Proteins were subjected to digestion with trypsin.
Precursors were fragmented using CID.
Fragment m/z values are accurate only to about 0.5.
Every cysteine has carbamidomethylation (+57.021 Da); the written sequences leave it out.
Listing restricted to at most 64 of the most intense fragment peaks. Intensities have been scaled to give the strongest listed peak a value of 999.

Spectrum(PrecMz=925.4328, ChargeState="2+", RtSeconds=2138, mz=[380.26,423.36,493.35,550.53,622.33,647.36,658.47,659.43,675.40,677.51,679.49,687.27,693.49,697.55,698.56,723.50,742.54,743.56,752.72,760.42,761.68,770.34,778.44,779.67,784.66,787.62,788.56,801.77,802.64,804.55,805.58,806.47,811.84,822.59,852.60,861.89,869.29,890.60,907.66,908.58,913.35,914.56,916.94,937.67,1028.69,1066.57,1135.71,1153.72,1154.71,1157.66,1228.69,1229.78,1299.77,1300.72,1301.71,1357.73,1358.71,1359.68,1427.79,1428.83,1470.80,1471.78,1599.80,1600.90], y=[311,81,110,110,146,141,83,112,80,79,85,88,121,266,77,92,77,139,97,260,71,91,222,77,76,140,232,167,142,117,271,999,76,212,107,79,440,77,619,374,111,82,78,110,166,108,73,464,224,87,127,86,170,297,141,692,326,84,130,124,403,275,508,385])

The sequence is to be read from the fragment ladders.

For precursor m/z 925.4328 and charge 2+: neutral mass 1848.851 Da.

y series from the C-terminal end, starting value H2O + H+ (19.018):
y ion 423.36: +404.34 = a stretch of undetermined residues
y ion 622.33: +198.97 = a gap that could be A + K/Q
y ion 693.49: +71.16 = A
y ion 822.59: +129.10 = E
y ion 937.67: +115.08 = D
y ion 1066.57: +128.90 = E
y ion 1153.72: +87.15 = S
y ion 1300.72: +147.00 = F
y ion 1357.73: +57.01 = G
y ion 1470.80: +113.07 = L/I
y ion 1599.80: +129.00 = E
Mass difference, last y ion to MH+: 250.06 = a gap that could be H + L/I, or S + Y

Beginning at a proton (1.007), read the b ions from the N-terminus:
b ion 380.26: +379.25 = a stretch of undetermined residues
b ion 493.35: +113.09 = L/I
b ion 550.53: +57.18 = G
b ion 697.55: +147.02 = F
b ion 784.66: +87.11 = S
b ion 1028.69: +244.03 = a gap that could be D + E, or F + P, or L/I + M, or M(+15.99) + P
b ion 1157.66: +128.97 = E
b ion 1228.69: +71.03 = A
b ion 1299.77: +71.08 = A
b ion 1427.79: +128.02 = K/Q
From the end of the b ladder to the whole peptide (MH+, less water): 404.06 = a stretch of undetermined residues

Reading, N- to C-terminus: (250.06 Da)ELGFSEDEAA(K/Q)(404.34 Da) (unresolved stretches are given as masses). L = Leu or Ile.

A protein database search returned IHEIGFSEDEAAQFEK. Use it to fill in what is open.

The gap of 250.06 is IH, calculated 250.143.
The gap of 404.34 is FEK, calculated 404.206.
Whole peptide: calculated 1848.853 Da, measured 1848.851.

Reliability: 0.99
Marked peaks:
| m/z | ion |
|---|---|
| 423.36 | y3 |
| 622.33 | y5 |
| 693.49 | y6 |
| 822.59 | y7 |
| 937.67 | y8 |
| 1066.57 | y9 |
| 1153.72 | y10 |
| 1300.72 | y11 |
| 1357.73 | y12 |
| 1470.80 | y13 |
| 1599.80 | y14 |
| 869.29 | y15^2 |
| 380.26 | b3 |
| 493.35 | b4 |
| 550.53 | b5 |
| 697.55 | b6 |
| 784.66 | b7 |
| 1028.69 | b9 |
| 1157.66 | b10 |
| 1228.69 | b11 |
| 1299.77 | b12 |
| 1427.79 | b13 |
| 852.60 | b15^2 |
| 675.40 | y6-H2O |
| 804.55 | y7-H2O |
| 805.58 | y7-NH3 |
| 1135.71 | y10-H2O |
| 679.49 | b6-H2O |
| 698.56 | b6 iso1 |
| 1154.71 | y10 iso1 |
| 1229.78 | b11 iso1 |
| 1301.71 | y11 iso1 |
| 1358.71 | y12 iso1 |
| 1428.83 | b13 iso1 |
| 1471.78 | y13 iso1 |
| 1600.90 | y14 iso1 |